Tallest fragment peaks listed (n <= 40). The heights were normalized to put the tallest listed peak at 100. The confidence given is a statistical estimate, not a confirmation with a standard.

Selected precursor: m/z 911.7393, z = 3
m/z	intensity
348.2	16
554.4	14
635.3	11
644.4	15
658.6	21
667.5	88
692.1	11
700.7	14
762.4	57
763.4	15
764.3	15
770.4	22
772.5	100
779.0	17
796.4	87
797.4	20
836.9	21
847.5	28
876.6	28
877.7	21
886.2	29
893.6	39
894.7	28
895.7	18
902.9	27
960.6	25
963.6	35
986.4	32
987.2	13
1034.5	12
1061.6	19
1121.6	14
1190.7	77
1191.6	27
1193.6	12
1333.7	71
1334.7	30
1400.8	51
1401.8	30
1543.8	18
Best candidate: R(+10.01)DYGESELTEPLPDSASNPDSDYR(+10.01)
Certainty: 99%
Not ruled out: none in contention
Mods: a heavy SILAC label on R1 and a heavy SILAC label on R24 | Molecular formula: C101[13C]12H169N23[15N]8O47 | Calculated mass: 2732.1952 Da | Bonds covered: 12 of 23 | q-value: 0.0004 | Measured neutral mass: 2732.196 Da | Residues whose order the peaks leave open: R1-E7, P13-D14, P19-D22, Y23-R24
Peak assignments: {"y2": 348.2, "b11 2+": 644.4, "y12-H2O 2+": 658.6, "y12 2+": 667.5, "b12-H2O 2+": 692.1, "y6": 762.4, "y6 iso1": 763.4, "y14 2+": 772.5, "y15 2+": 836.9, "b7": 847.5, "y7": 876.6, "b16 2+": 886.2, "b8": 960.6, "y8": 963.6, "b18 2+": 986.4, "y9": 1034.5, "b9": 1061.6, "y10": 1121.6, "b10": 1190.7, "b10 iso1": 1191.6, "b22 2+": 1193.6, "y12": 1333.7, "y12 iso1": 1334.7, "b12": 1400.8, "b12 iso1": 1401.8, "y14": 1543.8}

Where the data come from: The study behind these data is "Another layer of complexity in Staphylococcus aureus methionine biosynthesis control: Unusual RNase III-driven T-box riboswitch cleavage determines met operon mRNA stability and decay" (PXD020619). Sample source (organism): Staphylococcus aureus subsp. aureus str. Newman. The proteins were cleaved with trypsin. The fragment scans are low resolution (about ±0.5 m/z).